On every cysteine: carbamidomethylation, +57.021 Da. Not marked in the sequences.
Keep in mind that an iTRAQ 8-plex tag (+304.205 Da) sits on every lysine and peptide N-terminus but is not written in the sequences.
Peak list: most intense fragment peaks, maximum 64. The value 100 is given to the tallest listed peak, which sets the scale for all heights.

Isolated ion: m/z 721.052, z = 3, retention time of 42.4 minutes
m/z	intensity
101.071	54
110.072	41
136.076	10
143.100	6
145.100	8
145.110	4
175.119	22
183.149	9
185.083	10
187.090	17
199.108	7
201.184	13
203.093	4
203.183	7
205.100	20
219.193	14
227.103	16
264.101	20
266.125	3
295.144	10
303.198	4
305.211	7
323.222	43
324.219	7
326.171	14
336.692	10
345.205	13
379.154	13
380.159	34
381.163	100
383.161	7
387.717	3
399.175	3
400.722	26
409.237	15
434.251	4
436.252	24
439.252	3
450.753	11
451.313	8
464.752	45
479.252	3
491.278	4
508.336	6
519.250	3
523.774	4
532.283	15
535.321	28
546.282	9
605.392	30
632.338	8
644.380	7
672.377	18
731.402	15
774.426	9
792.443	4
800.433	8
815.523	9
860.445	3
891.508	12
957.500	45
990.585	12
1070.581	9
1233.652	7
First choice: MVHQQYLPEVLSQER
Conf.: 99%
Modifications: only the fixed ones; Elemental formula: C88[13C]7H153N26[15N]O28S; Matched intensity: 44%; Bonds covered: 12 of 14; Neutral mass: 2160.134 Da; Order taken from the database: S12-E14
Fragment assignments: 101.07 -> imm(Q) | 110.07 -> imm(H) | 136.08 -> imm(Y) | 175.12 -> y1 | 305.21 -> intact tag | 326.17 -> internal PEV | 336.69 -> b3(2+) | 400.72 -> b4(2+) | 436.25 -> b1 | 439.25 -> internal LPEV | 464.75 -> b5(2+) | 479.25 -> y8(2+) | 519.25 -> y4 | 535.32 -> b2 | 546.28 -> b6(2+) | 632.34 -> y5 | 644.38 -> a3 | 672.38 -> b3 | 731.40 -> y6 | 800.43 -> b4 | 860.45 -> y7 | 957.50 -> y8 | 1070.58 -> y9 | 1233.65 -> y10

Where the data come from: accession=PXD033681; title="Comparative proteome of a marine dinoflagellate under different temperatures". The origin of the sample is Prorocentrum donghaiense. Trizol protein extraction, reduction/alkylation, trypsin digestion, C18 desalting, iTRAQ 8-plex labelling, high-pH reversed-phase fractionation, nano-LC-MS/MS on a Q Exactive. Conditions of this sample: material: cells; medium: K medium in filtered seawater (30 psu); itraq mix: 19, 22, 25 and 28 °C, two biological replicates each. The proteins had been digested by trypsin. The fragmentation method was HCD, and the measurements were made on Q Exactive.